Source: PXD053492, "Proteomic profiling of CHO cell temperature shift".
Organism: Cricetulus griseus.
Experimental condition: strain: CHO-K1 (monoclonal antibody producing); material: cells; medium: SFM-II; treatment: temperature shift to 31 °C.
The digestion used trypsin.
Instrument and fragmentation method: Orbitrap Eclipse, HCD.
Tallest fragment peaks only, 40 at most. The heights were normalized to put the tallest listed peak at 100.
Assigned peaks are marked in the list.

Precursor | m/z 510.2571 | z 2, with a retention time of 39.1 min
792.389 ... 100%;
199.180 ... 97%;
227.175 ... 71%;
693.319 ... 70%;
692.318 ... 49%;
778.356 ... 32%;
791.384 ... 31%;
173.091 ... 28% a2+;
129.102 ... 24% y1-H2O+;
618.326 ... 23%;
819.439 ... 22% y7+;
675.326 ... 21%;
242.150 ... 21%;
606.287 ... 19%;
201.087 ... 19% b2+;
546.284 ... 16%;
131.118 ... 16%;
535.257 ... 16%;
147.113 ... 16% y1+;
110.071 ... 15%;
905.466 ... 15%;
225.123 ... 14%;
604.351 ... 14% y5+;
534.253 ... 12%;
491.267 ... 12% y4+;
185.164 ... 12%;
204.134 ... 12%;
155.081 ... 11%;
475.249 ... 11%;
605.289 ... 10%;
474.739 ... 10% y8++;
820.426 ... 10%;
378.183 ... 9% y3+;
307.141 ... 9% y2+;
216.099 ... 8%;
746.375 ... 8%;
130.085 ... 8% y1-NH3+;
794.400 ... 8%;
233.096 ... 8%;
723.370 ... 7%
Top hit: AESQLLAC(cam)K
How sure: 0.90
Chemical formula: C42H74N12O15S; Mass error: -11.8 ppm; Share of listed intensity explained: 19%; Order not fixed by the main ion series: S3-Q4